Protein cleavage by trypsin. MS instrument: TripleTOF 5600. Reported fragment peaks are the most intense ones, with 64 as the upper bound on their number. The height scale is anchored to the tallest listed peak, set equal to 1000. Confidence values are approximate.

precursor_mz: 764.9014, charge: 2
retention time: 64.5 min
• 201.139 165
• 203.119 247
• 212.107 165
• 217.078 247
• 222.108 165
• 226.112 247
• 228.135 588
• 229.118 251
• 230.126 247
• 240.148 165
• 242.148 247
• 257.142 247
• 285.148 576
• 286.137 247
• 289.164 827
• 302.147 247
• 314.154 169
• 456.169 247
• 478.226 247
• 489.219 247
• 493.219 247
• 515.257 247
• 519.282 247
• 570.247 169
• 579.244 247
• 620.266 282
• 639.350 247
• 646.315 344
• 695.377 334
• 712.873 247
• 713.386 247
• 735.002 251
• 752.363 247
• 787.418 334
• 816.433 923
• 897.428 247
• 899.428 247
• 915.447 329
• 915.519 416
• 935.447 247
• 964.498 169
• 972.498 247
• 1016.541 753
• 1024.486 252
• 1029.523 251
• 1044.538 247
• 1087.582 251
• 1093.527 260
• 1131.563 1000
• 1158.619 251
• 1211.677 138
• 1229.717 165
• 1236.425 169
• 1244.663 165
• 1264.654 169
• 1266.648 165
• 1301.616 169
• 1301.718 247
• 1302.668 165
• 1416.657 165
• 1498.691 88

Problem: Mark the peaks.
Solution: 289.16 is y2 | 646.32 is y5 | 816.43 is y7 | 1016.54 is y9 | 1131.56 is y10 | 1244.66 is y11 | 228.14 is b2 | 713.39 is b7 | 695.38 is b7-H2O

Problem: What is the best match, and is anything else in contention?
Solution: NLGLDTVGLELDNR (99%)

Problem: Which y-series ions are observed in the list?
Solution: y2, y5, y7, y9, y10 and y11.

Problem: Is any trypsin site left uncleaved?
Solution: Zero.

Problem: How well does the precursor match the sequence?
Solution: Error -0.7 ppm vs. calculated m/z 764.9019.